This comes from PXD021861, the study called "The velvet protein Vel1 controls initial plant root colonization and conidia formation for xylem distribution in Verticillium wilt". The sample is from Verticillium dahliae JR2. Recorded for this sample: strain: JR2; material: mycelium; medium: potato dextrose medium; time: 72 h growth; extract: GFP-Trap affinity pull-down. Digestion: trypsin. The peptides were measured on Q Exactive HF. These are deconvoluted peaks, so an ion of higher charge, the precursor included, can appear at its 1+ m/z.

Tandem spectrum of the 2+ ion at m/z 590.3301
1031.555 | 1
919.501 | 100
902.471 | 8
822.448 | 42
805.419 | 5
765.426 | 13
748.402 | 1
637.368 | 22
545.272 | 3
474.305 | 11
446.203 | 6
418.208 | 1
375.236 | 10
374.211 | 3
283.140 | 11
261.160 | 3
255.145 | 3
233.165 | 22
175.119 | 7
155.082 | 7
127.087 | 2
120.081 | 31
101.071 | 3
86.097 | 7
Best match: FLPGQYVSIR [confident, 99%]
Elemental formula: C56H86N14O14
Theoretical neutral mass: 1178.6448 Da
Mass error: +0.7 ppm
Share of listed intensity explained: 98%
Backbone bonds with an ion: 7 of 9
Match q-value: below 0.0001
Order not shown by the fragments: F1-L2, S8-I9
Identified fragments: y1 at 175.119; y3 at 375.236; y4 at 474.305; y5 at 637.368; y6 at 765.426; y7 at 822.448; y8 at 919.501; b2 at 261.160; b7 at 805.419; y6-NH3 at 748.402; y6-H2O++ at 374.211; y8-NH3 at 902.471; a2 at 233.165; int(PG-CO) at 127.087; int(PG) at 155.082; int(PGQ) at 283.140; int(PGQY) at 446.203; int(PGQYV) at 545.272; imm L/I at 86.097; imm Q at 101.071; imm F at 120.081